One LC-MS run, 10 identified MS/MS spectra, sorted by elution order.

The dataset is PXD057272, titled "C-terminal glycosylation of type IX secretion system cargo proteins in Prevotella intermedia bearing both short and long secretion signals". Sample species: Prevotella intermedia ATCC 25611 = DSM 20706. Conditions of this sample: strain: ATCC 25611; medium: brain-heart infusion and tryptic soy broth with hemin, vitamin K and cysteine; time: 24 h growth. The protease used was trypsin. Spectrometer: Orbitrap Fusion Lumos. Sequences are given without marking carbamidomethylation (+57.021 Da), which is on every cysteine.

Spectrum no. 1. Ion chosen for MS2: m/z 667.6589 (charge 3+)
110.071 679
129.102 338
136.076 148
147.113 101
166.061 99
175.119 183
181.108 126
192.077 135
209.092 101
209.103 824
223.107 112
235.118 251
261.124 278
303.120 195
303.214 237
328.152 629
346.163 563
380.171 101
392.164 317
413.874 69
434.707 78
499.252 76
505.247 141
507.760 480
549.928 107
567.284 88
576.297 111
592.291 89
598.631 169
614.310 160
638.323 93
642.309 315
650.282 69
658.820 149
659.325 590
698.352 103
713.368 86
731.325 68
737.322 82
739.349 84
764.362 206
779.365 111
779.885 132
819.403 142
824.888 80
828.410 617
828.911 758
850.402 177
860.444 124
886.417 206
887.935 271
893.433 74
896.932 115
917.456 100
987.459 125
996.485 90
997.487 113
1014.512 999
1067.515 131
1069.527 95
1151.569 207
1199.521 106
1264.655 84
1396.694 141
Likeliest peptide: AHHPYMIHPGFHTGDRK
Chance of being right: 0.99
Mods: none | Backbone bonds with an ion: 12 of 16
Assigned peaks: y1+ 147.113, y2+ 303.214, y6+ 713.368, y7+ 860.444, y8+ 917.456, y9+ 1014.512, y9++ 507.760, y10+ 1151.569, y11+ 1264.655, y12++ 698.352, y13++ 779.885, y14++ 828.410, y15++ 896.932, b2+ 209.103, b3+ 346.163, b6+ 737.322, b7+ 850.402, b8+ 987.459, y1-H2O+ 129.102, y9-NH3+ 997.487, y10-H2O++ 567.284, y14-H2O++ 819.403, y15-H2O++ 887.935, b3-H2O+ 328.152, a2+ 181.108, internal HP 235.118, internal PY 261.124, internal PYM 392.164, internal PYMI 505.247, internal PYMIH 642.309, H immonium 110.071, Y immonium 136.076, y14++ iso1 828.911

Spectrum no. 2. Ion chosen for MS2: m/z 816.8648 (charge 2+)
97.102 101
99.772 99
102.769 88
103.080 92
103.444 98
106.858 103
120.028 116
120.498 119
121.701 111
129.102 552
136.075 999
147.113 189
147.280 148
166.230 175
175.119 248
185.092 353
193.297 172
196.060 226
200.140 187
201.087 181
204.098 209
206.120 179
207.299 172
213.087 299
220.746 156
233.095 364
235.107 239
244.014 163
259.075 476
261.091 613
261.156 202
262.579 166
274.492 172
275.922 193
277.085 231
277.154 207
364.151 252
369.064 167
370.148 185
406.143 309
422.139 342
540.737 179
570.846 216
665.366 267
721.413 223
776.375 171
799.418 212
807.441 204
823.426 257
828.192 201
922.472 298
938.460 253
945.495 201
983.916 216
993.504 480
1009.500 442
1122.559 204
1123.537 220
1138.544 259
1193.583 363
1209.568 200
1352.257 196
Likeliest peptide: EM(ox)YAEADAATMSAKK
Chance of being right: 0.99
Mods: oxidation on M2 | Backbone bonds with an ion: 8 of 14
Assigned peaks: y1+ 147.113, y6+ 665.366, y8+ 807.441, y9+ 922.472, y10+ 993.504, y11+ 1122.559, y12+ 1193.583, b2+ 277.085, y1-H2O+ 129.102, b2-CH4SO+ 213.087, b2-H2O+ 259.075, b3-H2O+ 422.139, internal YAE 364.151, Y immonium 136.075

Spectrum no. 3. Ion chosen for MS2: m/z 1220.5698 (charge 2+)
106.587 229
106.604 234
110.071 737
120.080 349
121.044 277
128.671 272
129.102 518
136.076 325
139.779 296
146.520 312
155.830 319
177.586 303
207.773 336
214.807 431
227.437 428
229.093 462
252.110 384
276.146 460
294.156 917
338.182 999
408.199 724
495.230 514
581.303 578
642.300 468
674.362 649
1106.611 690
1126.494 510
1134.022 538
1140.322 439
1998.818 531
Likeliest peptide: GVHNSFNSSDEINHLDWNNLK
Chance of being right: 0.90
Mods: none | Backbone bonds with an ion: 5 of 20
Assigned peaks: y5+ 674.362, b3+ 294.156, b4+ 408.199, b5+ 495.230, b6+ 642.300, b3-H2O+ 276.146, a2+ 129.102, internal NN 229.093, internal HN 252.110, H immonium 110.071, F immonium 120.080

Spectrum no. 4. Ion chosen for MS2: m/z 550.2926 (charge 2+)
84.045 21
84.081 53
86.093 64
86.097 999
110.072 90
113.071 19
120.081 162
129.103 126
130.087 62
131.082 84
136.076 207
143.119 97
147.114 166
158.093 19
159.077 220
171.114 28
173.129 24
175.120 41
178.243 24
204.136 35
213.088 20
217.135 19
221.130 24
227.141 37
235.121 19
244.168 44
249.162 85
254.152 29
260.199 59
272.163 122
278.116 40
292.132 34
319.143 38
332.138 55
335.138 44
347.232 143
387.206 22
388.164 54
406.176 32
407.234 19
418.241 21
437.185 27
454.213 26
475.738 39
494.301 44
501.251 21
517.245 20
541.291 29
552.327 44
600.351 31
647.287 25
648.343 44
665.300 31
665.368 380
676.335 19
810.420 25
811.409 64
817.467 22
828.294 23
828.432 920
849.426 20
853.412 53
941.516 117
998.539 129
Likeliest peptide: TGIYNGFSIK
Chance of being right: 0.99
Mods: none | Backbone bonds with an ion: 8 of 9
Assigned peaks: y1+ 147.114, y2+ 260.199, y3+ 347.232, y4+ 494.301, y6+ 665.368, y7+ 828.432, y8+ 941.516, y9+ 998.539, b2+ 159.077, b3+ 272.163, y1-H2O+ 129.103, y1-NH3+ 130.087, y6-NH3+ 648.343, y7-H2O+ 810.420, y7-NH3+ 811.409, b3-H2O+ 254.152, a2+ 131.082, a3+ 244.168, parent-H2O++ 541.291, internal GI-CO 143.119, internal GI 171.114, internal YN 278.116, internal GFS 292.132, internal NGF 319.143, internal YNG 335.138, internal NGFS 406.176, K-NH3 immonium 84.081, L/I immonium 86.097, F immonium 120.081, Y immonium 136.076

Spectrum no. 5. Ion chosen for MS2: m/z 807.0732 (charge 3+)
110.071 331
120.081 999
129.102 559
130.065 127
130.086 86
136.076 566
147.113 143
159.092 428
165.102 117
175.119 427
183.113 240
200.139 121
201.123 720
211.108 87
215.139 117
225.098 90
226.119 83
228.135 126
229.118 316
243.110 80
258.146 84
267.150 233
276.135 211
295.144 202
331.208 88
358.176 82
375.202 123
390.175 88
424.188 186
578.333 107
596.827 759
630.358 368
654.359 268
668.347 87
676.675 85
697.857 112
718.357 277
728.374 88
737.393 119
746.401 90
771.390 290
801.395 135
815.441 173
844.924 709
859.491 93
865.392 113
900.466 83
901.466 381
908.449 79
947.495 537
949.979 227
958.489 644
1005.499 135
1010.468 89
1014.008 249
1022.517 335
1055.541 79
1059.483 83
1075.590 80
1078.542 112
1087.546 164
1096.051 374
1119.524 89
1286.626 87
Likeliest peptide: EVFQNLFFSDKRYDLGEVGR
Chance of being right: 0.99
Mods: none | Backbone bonds with an ion: 12 of 19
Assigned peaks: y1+ 175.119, y3+ 331.208, y6+ 630.358, y8+ 908.449, y10++ 596.827, y12++ 697.857, y13++ 771.390, y14++ 844.924, y15++ 901.466, y16++ 958.489, y17++ 1022.517, y18++ 1096.051, b2+ 229.118, y16-NH3++ 949.979, y17-NH3++ 1014.008, y18-NH3++ 1087.546, b2-H2O+ 211.108, b3-H2O+ 358.176, a2+ 201.123, parent-NH3+++ 801.395, internal NL-CO 200.139, internal NL 228.135, internal QN 243.110, internal FF-CO 267.150, internal FQ 276.135, internal FF 295.144, internal VFQ 375.202, internal FQN 390.175, F immonium 120.081, Y immonium 136.076

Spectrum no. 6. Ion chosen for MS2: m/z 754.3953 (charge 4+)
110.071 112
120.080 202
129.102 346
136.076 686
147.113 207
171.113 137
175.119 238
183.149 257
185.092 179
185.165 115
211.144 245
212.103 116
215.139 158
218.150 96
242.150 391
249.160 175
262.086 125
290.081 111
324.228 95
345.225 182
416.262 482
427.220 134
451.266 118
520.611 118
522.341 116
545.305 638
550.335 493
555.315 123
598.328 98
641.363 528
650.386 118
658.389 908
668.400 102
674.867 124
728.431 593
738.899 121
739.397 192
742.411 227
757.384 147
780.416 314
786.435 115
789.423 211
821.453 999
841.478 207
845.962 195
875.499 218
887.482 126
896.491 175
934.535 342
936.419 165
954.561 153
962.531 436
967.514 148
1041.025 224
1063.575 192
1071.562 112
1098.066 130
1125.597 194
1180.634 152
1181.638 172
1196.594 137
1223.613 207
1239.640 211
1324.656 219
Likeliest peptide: VLTHVPKEEFPAQTLTCELYLEAGIR
Chance of being right: 0.99
Mods: only the fixed ones | Backbone bonds with an ion: 16 of 25
Assigned peaks: y1+ 175.119, y3+ 345.225, y4+ 416.262, y5+ 545.305, y6+ 658.389, y7+ 821.453, y8+ 934.535, y9+ 1063.575, y10+ 1223.613, y11+ 1324.656, b4+ 451.266, b5+ 550.335, b10+ 1180.634, b12++ 674.867, b13++ 738.899, b14++ 789.423, b15++ 845.962, b16++ 896.491, b18++ 1041.025, y6-NH3+ 641.363, b14-H2O++ 780.416, a2+ 185.165, a5+ 522.341, internal GI 171.113, internal LT 215.139, internal AGI 242.150, internal TC 262.086, internal CE 290.081, H immonium 110.071, F immonium 120.080, Y immonium 136.076, b13++ iso1 739.397, b10+ iso1 1181.638

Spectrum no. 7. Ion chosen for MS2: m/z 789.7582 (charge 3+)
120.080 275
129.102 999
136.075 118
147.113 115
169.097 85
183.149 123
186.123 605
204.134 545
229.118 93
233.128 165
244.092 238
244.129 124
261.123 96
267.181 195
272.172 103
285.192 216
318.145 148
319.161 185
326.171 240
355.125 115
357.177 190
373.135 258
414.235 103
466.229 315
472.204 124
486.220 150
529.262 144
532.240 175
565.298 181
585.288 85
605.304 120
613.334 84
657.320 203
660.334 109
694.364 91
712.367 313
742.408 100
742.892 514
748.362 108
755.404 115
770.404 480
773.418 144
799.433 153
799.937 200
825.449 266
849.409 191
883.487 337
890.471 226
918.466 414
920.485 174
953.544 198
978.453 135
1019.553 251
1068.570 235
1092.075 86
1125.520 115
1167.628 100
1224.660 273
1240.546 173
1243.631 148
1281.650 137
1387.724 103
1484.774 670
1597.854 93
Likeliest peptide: GKVEDQILPYGVDKLFVFDGK
Chance of being right: 0.99
Mods: none | Backbone bonds with an ion: 18 of 20
Assigned peaks: y1+ 147.113, y2+ 204.134, y3+ 319.161, y4+ 466.229, y5+ 565.298, y6+ 712.367, y7+ 825.449, y8+ 953.544, y9+ 1068.570, y11+ 1224.660, y12+ 1387.724, y12++ 694.364, y13+ 1484.774, y13++ 742.892, y14+ 1597.854, y14++ 799.433, b2+ 186.123, b3+ 285.192, b4+ 414.235, b5+ 529.262, b6+ 657.320, b7+ 770.404, b8+ 883.487, y1-H2O+ 129.102, b2-NH3+ 169.097, b3-H2O+ 267.181, a7+ 742.408, internal VE 229.118, internal PY-CO 233.128, internal DQ 244.092, internal DK 244.129, internal PY 261.123, internal PYG 318.145, internal EDQ-H2O 355.125, internal DQI 357.177, internal EDQ 373.135, internal VEDQ 472.204, internal EDQI 486.220, internal PYGVD 532.240, internal PYGVDK 660.334, F immonium 120.080, Y immonium 136.075, y14++ iso1 799.937

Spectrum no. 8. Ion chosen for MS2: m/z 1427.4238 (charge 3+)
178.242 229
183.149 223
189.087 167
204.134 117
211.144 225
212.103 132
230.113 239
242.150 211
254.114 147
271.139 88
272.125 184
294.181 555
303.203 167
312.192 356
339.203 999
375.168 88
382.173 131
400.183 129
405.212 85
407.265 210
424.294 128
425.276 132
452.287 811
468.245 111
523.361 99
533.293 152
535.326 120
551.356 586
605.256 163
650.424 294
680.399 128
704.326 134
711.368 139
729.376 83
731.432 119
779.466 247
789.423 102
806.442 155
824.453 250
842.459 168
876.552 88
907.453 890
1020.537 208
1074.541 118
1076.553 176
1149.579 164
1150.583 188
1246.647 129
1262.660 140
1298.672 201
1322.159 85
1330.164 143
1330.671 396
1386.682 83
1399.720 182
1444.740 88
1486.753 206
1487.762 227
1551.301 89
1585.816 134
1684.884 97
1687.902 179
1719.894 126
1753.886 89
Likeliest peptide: STTQPLTLPLQLVVEPAAGTTM(ox)SELVVSHIELPNYTEVGK with an M+1 precursor
Chance of being right: 0.90
Mods: oxidation on M22 | Backbone bonds with an ion: 15 of 39
Assigned peaks: y2+ 204.134, y3+ 303.203, y5+ 533.293, y8+ 907.453, y9+ 1020.537, y10+ 1149.579, y11+ 1262.660, y12+ 1399.720, y13+ 1486.753, y14+ 1585.816, y15+ 1684.884, y25++ 1330.164, b2+ 189.087, b7+ 729.376, b8+ 842.459, b3-H2O+ 272.125, b4-H2O+ 400.183, b7-H2O+ 711.368, b8-H2O+ 824.453, internal AGT-H2O 212.103, internal AGT 230.113, internal PLT-H2O 294.181, internal PLT 312.192, internal QPL 339.203, internal PNY 375.168, internal PLTL 425.276, internal LPLQ 452.287, internal PLQLV 551.356, internal PNYTE 605.256, internal PLQLVV 650.424, internal PNYTEV 704.326, y10+ iso1 1150.583, y25++ iso1 1330.671, y13+ iso1 1487.762

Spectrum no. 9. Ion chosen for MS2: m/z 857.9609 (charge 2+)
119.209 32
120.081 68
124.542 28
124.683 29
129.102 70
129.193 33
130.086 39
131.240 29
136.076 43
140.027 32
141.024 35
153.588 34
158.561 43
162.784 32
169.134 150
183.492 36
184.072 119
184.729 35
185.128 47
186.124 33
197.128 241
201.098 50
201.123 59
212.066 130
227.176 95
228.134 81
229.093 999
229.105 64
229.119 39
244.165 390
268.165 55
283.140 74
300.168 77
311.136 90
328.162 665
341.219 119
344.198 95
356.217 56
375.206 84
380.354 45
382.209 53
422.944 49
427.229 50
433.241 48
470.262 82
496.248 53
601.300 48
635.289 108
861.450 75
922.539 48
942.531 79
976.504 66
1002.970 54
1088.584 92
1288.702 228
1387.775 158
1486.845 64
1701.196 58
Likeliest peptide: NNVVSLINLLEMMPK
Chance of being right: 0.99
Mods: none | Backbone bonds with an ion: 8 of 14
Assigned peaks: y2+ 244.165, y3+ 375.206, y5+ 635.289, y7+ 861.450, y9+ 1088.584, y11+ 1288.702, y12+ 1387.775, y13+ 1486.845, b2+ 229.093, b3+ 328.162, b4+ 427.229, y1-H2O+ 129.102, y1-NH3+ 130.086, b2-NH3+ 212.066, b3-NH3+ 311.136, b5-H2O+ 496.248, a2+ 201.098, a3+ 300.168, internal SL 201.123, internal LI 227.176, internal IN 228.134, internal LIN 341.219, internal LLE 356.217, internal NLLE 470.262

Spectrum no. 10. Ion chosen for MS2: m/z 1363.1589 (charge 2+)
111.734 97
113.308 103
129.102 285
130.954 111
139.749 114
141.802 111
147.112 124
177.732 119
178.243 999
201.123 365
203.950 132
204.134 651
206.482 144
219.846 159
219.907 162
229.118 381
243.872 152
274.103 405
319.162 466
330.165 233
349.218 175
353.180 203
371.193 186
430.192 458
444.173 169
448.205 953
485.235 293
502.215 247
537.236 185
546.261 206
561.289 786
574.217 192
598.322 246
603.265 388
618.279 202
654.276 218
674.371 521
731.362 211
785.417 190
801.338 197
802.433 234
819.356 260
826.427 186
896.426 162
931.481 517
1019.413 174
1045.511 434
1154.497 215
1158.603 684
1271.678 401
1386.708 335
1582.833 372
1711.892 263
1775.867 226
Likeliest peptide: DITGDTSFLEM(ox)LDILNEQLIEDGK
Chance of being right: 0.99
Mods: oxidation on M11 | Backbone bonds with an ion: 17 of 23
Assigned peaks: y1+ 147.112, y2+ 204.134, y3+ 319.162, y4+ 448.205, y5+ 561.289, y6+ 674.371, y7+ 802.433, y8+ 931.481, y9+ 1045.511, y10+ 1158.603, y11+ 1271.678, y12+ 1386.708, y15+ 1775.867, b2+ 229.118, b3+ 330.165, b5+ 502.215, b6+ 603.265, y1-H2O+ 129.102, y4-H2O+ 430.192, y7-NH3+ 785.417, y14-CH4SO+ 1582.833, b8-H2O+ 819.356, a2+ 201.123, internal TGD 274.103, internal EQL-H2O 353.180, internal EQL 371.193, internal LNEQ 485.235, internal FLEM(ox) 537.236